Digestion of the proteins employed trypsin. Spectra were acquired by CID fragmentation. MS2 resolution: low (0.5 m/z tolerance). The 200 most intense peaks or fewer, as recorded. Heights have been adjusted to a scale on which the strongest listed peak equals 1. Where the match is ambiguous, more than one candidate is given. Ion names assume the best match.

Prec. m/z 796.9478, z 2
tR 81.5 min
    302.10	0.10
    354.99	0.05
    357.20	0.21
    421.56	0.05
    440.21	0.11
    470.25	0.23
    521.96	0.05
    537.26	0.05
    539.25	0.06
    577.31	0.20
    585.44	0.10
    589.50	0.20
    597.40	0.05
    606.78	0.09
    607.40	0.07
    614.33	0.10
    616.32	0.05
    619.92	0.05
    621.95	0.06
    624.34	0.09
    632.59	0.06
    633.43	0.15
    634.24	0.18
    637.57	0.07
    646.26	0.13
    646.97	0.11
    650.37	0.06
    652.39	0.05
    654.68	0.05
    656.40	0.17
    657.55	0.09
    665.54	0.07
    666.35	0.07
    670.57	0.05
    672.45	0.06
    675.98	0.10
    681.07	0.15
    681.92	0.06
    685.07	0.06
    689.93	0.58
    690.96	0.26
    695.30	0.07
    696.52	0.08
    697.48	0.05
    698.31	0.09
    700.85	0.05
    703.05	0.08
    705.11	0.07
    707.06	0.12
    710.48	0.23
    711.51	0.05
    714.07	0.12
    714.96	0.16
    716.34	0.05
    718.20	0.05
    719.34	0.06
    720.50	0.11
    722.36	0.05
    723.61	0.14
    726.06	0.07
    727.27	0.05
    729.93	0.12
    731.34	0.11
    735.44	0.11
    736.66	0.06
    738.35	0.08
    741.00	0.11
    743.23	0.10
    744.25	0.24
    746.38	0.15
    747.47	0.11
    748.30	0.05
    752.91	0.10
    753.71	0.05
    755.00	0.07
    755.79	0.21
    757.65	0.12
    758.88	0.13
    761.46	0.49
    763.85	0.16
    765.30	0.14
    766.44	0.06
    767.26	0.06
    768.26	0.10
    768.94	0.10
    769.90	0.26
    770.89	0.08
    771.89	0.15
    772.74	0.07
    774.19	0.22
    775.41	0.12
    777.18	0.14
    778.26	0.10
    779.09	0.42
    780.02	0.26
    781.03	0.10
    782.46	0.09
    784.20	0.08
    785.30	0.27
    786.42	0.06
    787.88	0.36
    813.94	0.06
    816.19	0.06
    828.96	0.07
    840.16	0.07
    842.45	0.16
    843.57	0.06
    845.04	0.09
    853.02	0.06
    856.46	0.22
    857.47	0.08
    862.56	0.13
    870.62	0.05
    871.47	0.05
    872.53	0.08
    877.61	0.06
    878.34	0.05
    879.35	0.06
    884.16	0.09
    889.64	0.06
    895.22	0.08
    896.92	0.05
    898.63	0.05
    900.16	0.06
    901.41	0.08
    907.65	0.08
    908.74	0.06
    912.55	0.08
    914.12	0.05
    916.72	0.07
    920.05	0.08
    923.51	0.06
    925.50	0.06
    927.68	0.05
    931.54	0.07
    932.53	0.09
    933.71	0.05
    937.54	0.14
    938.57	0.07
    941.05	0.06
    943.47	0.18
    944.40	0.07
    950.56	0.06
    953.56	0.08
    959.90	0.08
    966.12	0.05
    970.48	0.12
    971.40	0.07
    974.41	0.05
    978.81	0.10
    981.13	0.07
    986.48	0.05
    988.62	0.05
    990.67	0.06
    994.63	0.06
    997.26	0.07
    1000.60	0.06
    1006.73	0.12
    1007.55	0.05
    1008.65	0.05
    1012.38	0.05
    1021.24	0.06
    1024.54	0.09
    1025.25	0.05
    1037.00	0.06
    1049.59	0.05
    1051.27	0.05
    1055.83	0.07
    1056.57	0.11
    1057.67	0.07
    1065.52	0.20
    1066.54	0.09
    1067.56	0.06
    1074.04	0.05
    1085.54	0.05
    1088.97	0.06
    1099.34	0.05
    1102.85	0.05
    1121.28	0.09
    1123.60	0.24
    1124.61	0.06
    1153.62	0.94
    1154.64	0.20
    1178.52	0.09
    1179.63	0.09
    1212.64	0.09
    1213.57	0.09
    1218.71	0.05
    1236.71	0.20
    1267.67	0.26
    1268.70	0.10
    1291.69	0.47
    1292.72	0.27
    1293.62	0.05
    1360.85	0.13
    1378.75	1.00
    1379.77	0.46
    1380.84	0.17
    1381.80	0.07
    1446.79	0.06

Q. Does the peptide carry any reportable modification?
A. No, nothing to report.

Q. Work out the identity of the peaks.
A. 302.10 b3+ or y3+; 624.34 b6+; 656.40 y6+; 657.55 y6+ iso1; 689.93 b13++; 787.88 parent-H2O++; 937.54 b9+; 938.57 b9+ iso1; 1049.59 y10-NH3+; 1065.52 b10+; 1178.52 b11+; 1291.69 y12+ or b12+; 1378.75 b13+; 1379.77 b13+ iso1

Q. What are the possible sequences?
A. GDEPKPSLLQLLSPV, 0.98

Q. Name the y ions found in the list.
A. y6.

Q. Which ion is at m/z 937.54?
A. m/z 937.54 is assigned as b9+, that is, the first 9 residues (GDEPKPSLL), charge 1+.